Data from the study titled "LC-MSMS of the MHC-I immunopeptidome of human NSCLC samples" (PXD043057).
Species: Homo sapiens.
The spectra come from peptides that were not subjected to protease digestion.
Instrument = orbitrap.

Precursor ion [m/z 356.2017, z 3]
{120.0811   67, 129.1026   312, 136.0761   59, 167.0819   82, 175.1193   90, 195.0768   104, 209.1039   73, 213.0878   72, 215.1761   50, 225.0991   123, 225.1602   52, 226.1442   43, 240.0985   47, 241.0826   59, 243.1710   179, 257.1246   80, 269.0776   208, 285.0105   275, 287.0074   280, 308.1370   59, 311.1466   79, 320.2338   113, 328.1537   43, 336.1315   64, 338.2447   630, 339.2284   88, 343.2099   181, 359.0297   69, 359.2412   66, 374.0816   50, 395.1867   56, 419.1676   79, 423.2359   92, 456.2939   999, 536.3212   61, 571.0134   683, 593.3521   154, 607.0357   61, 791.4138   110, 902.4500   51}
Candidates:
#1 HAHGKLFTR | high
Mods: none
Chemical formula: C48H75N17O11
Matched intensity: 7%
Backbone bonds with an ion: 4 of 8
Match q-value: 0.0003
Organism: Homo sapiens
Neutral mass: 1065.583 Da
Order not fixed by the main ion series: H1-A2, H3-K5, F7-T8
Explained peaks:
120.08	imm. F
175.12	y1
209.10	b2
328.15	b3-H2O
423.24	y3
536.32	y4